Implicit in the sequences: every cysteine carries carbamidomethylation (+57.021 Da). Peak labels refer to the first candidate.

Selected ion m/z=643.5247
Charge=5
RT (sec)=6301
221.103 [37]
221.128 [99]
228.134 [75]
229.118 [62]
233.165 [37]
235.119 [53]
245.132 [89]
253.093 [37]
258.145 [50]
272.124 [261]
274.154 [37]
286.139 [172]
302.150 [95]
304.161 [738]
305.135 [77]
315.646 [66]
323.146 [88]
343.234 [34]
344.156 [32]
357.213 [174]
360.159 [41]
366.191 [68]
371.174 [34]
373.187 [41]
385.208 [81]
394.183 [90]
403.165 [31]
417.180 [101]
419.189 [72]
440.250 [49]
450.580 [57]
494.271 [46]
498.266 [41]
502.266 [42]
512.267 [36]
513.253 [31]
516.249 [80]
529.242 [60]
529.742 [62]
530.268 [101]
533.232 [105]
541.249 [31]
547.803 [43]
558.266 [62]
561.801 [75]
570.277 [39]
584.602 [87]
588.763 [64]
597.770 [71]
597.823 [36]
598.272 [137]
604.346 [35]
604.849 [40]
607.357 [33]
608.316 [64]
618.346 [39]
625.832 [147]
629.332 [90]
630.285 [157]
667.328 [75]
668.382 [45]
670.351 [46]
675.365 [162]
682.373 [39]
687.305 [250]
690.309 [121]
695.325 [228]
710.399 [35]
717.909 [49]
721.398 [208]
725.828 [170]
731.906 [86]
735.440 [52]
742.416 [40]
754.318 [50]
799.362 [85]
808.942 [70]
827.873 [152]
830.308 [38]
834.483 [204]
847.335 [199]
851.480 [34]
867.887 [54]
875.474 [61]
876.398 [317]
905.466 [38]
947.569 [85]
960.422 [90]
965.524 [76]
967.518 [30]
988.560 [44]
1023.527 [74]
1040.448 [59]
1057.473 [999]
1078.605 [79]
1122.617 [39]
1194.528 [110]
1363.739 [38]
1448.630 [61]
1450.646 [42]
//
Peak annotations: 304.161 [y2+ +ER]; 419.189 [y3+ +D]; 533.232 [y4+ +N]; 630.285 [y5+ +P]; 315.646 [y5++]; 687.305 [y6+ +G]; 344.156 [y6++]; 847.335 [y7+ +C]; 960.422 [y8+ +L]; 1057.473 [y9+ +P]; 529.242 [y9++]; 1194.528 [y10+ +H]; 597.770 [y10++]; 690.309 [y12++ +GQ]; 1450.646 [y13+ +A]; 725.828 [y13++]; 799.362 [y14++ +F]; 827.873 [y15++ +G]; 876.398 [y16++ +P]; 584.602 [y16+++]; 272.124 [b3+ +VGD]; 385.208 [b4+ +I]; 516.249 [b5+ +M]; 629.332 [b6+ +L]; 742.416 [b7+ +I]; 561.801 [b10++ +KDH]; 618.346 [b11++ +I]; 675.365 [b12++ +N]; 450.580 [b12+++]; 731.906 [b13++ +L]; 808.942 [b15++ +PG]; 830.308 [y7-NH3+]; 1040.448 [y9-NH3+]; 588.763 [y10-H2O++]; 867.887 [y16-NH3++]; 357.213 [a4+]; 228.134 [internal IN]; 229.118 [internal DI]; 235.119 [internal HP]; 245.132 [internal IM]; 253.093 [internal DH]; 286.139 [internal GDI]; 302.150 [internal PGF]; 323.146 [internal GQH]; 360.159 [internal DIM]; 371.174 [internal PLC]; 373.187 [internal PGFA]; 394.183 [internal AGQH]; 417.180 [internal GDIM]; 494.271 [internal IKDH]; 558.266 [internal PGFAGQ]; 529.742 [y9++ 13C]
Top hit: VGDIMLIKDHINLPGFAGQHPLCGPNDER, probability 99%
Chemical formula: C140H221N41O42S2 | Calculated mass: 3212.5859 Da | Intensity explained: 68% | Backbone bonds with an ion: 22 of 28

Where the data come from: Sample: Dicentrarchus labrax. The sample was digested using trypsin. Acquisition instrument: Q Exactive.